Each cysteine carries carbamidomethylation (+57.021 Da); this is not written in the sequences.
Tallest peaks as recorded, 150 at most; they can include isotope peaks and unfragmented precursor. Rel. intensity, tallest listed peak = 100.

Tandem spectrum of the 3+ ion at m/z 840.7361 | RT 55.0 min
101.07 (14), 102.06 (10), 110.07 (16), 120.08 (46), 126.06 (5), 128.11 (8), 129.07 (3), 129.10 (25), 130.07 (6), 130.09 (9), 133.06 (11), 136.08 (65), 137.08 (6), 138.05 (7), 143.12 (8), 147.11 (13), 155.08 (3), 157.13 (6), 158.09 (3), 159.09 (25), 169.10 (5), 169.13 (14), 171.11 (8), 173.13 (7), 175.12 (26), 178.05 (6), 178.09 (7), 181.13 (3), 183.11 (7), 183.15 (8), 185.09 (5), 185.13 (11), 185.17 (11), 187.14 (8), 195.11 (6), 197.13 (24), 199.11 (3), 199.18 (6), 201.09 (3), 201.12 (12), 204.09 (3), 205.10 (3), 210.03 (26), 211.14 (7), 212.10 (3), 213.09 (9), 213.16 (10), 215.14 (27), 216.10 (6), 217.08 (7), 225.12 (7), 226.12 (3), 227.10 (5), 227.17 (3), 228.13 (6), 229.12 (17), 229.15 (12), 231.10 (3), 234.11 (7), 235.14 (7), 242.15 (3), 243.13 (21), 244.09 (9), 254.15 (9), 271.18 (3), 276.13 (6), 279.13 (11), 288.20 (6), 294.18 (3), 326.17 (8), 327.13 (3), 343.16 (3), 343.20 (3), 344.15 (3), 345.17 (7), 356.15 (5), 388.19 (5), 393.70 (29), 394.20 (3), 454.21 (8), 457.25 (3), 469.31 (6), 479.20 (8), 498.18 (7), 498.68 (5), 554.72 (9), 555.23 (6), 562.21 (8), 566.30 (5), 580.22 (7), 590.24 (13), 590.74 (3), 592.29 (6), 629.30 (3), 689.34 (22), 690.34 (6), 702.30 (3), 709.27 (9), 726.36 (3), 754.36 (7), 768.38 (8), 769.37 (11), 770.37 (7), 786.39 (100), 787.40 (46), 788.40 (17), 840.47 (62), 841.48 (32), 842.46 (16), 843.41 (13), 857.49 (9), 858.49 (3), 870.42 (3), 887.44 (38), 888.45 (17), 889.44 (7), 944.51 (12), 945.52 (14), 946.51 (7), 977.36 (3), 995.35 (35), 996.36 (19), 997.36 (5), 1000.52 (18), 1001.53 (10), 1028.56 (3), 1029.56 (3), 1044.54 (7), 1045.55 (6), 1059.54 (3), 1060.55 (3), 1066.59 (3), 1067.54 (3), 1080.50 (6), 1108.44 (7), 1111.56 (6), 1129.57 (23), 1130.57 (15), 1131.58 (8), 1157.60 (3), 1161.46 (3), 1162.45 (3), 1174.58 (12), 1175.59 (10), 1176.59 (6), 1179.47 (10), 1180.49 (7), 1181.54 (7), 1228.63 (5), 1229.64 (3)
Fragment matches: 175.12 -> y1+ +R; 479.20 -> y4+ +SCG; 592.29 -> y5+ +I; 689.34 -> y6+ +P; 345.17 -> y6++; 786.39 -> y7+ +P; 393.70 -> y7++; 887.44 -> y8+ +T; 1000.52 -> y9+ +I; 1129.57 -> y10+ +E; 1228.63 -> y11+ +V; 580.22 -> b5+; 709.27 -> b6+ +E; 995.35 -> b9+ +GND; 1108.44 -> b10+ +I; 1179.47 -> b11+ +A; 158.09 -> y1-NH3+; 231.10 -> y4-H2O++; 768.38 -> y7-H2O+; 769.37 -> y7-NH3+; 870.42 -> y8-NH3+; 1111.56 -> y10-H2O+; 562.21 -> b5-H2O+; 977.36 -> b9-H2O+; 1161.46 -> b11-H2O+; 1162.45 -> b11-NH3+; 343.16 -> internal NDI; 102.06 -> imm(E); 136.08 -> imm(Y); 137.08 -> imm(Y) isotope; 394.20 -> y7++ isotope; 690.34 -> y6+ isotope; 770.37 -> y7-NH3+ isotope; 787.40 -> y7+ isotope; 788.40 -> y7+ 2nd isotope; 888.45 -> y8+ isotope; 996.36 -> b9+ isotope; 997.36 -> b9+ 2nd isotope; 1001.53 -> y9+ isotope; 1130.57 -> y10+ isotope; 1131.58 -> y10+ 2nd isotope; 1229.64 -> y11+ isotope
Best hit: [Carbamyl]-YNSATEGNDIALVEITPPISCGR - near certain, 99%
PTMs: carbamylation on the N-terminus
Molecular formula: C106H170N30O39S
Mass error: -3.9 ppm
Bond coverage: 14 of 22
Taxon: Homo sapiens
Residues the ladder does not order: Y1-T5, G7-D9, S20-G22

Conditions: Species: Homo sapiens. Recorded for this sample: material: ejaculated spermatozoa. Proteolysis: trypsin. Precursor fragmentation: HCD.